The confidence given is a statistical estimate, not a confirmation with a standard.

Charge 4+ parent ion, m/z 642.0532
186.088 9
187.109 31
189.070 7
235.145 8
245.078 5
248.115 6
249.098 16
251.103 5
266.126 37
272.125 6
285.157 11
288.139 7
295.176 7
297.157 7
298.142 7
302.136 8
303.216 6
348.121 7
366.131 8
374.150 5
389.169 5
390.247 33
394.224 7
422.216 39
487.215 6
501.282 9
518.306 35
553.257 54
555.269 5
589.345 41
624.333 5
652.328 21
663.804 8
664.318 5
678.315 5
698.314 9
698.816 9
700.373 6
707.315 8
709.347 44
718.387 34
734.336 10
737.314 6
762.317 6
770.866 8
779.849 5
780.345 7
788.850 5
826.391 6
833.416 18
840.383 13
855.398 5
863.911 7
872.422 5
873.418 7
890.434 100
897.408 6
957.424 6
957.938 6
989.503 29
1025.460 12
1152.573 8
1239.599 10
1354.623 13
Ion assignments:
internal QG: 186.088
internal GM: 189.070
internal DE: 245.078
b2-H2O: 248.115
b2-NH3: 249.098
internal SY: 251.103
b2: 266.126
internal VGD: 272.125
internal QGV: 285.157
internal GVM: 288.139
y5(2+): 295.176
internal K(+58.01)D: 302.136
y2: 303.216
internal DSY-H2O: 348.121
internal DSY: 366.131
internal GMGQ: 374.150
internal K(+58.01)DS: 389.169
y3: 390.247
a4: 394.224
b4: 422.216
internal GQK(+58.01)D: 487.215
y4-NH3: 501.282
y4: 518.306
b5: 553.257
y5: 589.345
a6: 624.333
b6: 652.328
b12(2+): 663.804
b13-H2O(2+): 698.314
b13-H2O(2+) iso1: 698.816
y6-H2O: 700.373
b13(2+): 707.315
b7: 709.347
y6: 718.387
y13(2+): 770.866
b14-H2O(2+): 779.849
b14-NH3(2+): 780.345
b14(2+): 788.850
y14-NH3(2+): 826.391
y7: 833.416
b8: 840.383
y8-H2O: 872.422
y8-NH3: 873.418
y8: 890.434
b9: 897.408
y9: 989.503
b10: 1025.460
y10: 1152.573
y11: 1239.599
y12: 1354.623
Proposed sequence: HQGVMVGMGQK(+58.01)DSYVGDEAQSKR - 0.75
Observed mass: 2564.184 Da

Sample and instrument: Sample: Homo sapiens. Recorded for this sample: material: primary hepatic stellate cells; treatment: vehicle (PBS); time: 1 h; extract: anti-His tag co-immunoprecipitation. Digestion was done with trypsin. MS/MS on Orbitrap Fusion, fragmentation by HCD.